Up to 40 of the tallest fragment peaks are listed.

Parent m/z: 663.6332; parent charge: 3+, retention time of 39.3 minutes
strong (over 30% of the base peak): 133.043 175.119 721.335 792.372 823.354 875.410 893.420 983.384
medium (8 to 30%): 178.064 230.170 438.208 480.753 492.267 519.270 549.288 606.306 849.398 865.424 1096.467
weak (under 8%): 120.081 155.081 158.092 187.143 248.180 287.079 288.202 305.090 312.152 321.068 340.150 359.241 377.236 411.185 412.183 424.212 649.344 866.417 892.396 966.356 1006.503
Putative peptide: (tmt)-FDGGDATIC(cam)C(cam)GSC(cam)ALR (prob. 99%)
Formula: C77[13C]4H130N23[15N]O28S3
Precursor mass error: +1.2 ppm
Cleavages seen: 13 of 15
From protein: Protein shisa-2 homolog (SHISA2, Q6UWI4)
Residues: 58-73
Species: Homo sapiens
Annotation: {"120.081": "imm(F)", "133.043": "imm(C(cam))", "158.092": "y1-17", "175.119": "y1", "230.170": "whole tag", "287.079": "int(C(cam)GS-18)", "288.202": "y2", "305.090": "int(C(cam)GS)", "321.068": "int(C(cam)C(cam))", "359.241": "y3", "377.236": "b1", "412.183": "y7^2", "492.267": "b2", "519.270": "y4", "549.288": "b3", "606.306": "b4", "721.335": "b5", "792.372": "b6", "823.354": "y7", "865.424": "a7", "875.410": "b7-18", "893.420": "b7", "966.356": "y8-17", "983.384": "y8", "1006.503": "b8", "1096.467": "y9"}

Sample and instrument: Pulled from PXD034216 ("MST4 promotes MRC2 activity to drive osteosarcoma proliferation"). The origin of the sample is Homo sapiens. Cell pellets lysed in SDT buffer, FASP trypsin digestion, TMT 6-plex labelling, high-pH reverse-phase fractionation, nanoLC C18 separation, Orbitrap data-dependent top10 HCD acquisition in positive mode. The protein sample was treated with trypsin for digestion. Which instrument and fragmentation? Orbitrap Fusion and HCD.